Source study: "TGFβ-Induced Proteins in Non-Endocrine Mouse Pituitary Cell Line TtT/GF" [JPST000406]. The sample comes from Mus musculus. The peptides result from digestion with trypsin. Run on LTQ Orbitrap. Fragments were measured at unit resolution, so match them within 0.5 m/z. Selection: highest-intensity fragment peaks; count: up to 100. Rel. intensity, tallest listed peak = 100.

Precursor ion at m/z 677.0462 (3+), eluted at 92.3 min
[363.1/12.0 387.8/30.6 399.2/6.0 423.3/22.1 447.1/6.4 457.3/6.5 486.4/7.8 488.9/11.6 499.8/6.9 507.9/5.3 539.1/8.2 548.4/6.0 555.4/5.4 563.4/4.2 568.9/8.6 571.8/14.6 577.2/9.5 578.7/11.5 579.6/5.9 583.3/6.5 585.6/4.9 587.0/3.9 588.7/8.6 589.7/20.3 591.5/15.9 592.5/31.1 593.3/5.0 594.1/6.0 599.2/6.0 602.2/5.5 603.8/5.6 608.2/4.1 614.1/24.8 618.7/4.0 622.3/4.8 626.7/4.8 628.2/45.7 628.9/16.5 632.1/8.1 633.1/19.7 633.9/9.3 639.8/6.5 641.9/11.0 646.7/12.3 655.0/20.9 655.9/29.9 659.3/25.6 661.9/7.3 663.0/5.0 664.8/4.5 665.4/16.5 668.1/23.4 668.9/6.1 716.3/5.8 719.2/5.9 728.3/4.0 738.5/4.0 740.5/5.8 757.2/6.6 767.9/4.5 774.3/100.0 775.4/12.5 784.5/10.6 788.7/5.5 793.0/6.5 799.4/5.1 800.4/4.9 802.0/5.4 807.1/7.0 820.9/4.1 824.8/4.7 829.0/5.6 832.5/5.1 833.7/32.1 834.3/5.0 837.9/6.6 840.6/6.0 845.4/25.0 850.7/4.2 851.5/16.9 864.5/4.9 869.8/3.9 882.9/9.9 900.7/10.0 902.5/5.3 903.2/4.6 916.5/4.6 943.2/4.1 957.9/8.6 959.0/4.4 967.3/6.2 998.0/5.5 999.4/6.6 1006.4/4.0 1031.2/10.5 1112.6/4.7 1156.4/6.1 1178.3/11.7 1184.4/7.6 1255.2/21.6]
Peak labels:
- y3, 363.1
- y7, 774.3
- y7(2+), 387.8
- y8, 845.4
- y8(2+), 423.3
- y10(2+), 589.7
- y11(2+), 646.7
- b7, 851.5
- b9, 1184.4
- b9(2+), 592.5
- b10(2+), 628.2
- b14(2+), 833.7
- y6-18, 659.3
- y7+i, 775.4
First choice: K(+6.02)EDLVFIFWAPENAPLK(+6.02)
Probability correct: 99%
PTMs: a heavy SILAC label on K1 and a heavy SILAC label on K17 | Molecular formula: C86[13C]12H145N21O25 | Bonds covered: 5 of 16 | Protein: Cofilin-1 (Cfl1, P18760) | Location: 96-112 | Species: Mus musculus